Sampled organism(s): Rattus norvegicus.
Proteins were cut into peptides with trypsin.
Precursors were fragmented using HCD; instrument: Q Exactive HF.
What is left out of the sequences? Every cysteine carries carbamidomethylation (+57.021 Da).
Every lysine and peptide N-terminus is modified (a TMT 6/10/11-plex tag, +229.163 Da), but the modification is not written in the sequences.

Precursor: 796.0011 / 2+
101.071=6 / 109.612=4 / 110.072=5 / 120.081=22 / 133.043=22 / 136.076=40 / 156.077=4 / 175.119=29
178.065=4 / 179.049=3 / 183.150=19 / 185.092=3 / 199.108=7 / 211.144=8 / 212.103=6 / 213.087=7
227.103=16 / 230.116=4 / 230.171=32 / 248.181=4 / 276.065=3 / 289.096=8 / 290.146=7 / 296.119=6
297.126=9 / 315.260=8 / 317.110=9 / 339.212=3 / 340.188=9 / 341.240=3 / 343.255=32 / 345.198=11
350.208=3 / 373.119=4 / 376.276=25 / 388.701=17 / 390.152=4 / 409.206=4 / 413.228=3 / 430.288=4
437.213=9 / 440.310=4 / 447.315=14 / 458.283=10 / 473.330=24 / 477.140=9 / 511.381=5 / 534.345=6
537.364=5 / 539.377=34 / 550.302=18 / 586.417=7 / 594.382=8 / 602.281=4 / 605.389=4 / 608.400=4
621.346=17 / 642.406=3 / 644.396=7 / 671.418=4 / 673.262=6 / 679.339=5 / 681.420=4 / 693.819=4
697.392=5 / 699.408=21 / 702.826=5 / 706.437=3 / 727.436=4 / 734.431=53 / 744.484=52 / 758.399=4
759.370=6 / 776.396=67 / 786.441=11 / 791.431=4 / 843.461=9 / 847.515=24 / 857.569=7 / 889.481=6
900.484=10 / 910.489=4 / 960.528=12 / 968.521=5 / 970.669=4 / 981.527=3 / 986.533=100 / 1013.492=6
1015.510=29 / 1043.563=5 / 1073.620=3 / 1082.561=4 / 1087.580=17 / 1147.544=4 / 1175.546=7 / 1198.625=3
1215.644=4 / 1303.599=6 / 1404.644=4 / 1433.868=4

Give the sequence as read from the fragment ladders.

From precursor m/z 796.0011 and charge 2+, the neutral mass comes to 1589.988 Da.

The y ions, taken from the C-terminus, build up from water plus a proton (19.018):
y1 376.276: +357.258 = K(+229.16)
y2 447.315: +71.039 = A
y3 534.345: +87.030 = S
y5 744.484: +210.139 = perhaps L/I + P (order unknown)
y6 857.569: +113.085 = L/I
Whole peptide (MH+) minus the last y ion: 733.43 = residues left unassigned

b ions read from the N-terminal end; the starting point is a proton (1.007):
b1 345.198: +344.191 = D with the terminal +229.16
b2 458.283: +113.085 = L/I
b3 621.346: +163.063 = Y
b4 734.431: +113.085 = L/I
b5 847.515: +113.084 = L/I

Result: DLYLL[210.139 Da]SAK, incomplete where a mass is shown. L = Leu or Ile.

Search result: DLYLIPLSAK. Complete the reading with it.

210.139: PL, 210.137 by calculation
Calculated mass 1589.980 Da; observed 1589.988 Da.

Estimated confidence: confident
Fragment assignments: 136.076 is imm(Y); 230.171 is tag ion; 345.198 is b1; 376.276 is y1; 430.288 is a2; 447.315 is y2; 458.283 is b2; 534.345 is y3; 621.346 is b3; 706.437 is a4; 734.431 is b4; 744.484 is y5; 847.515 is b5; 857.569 is y6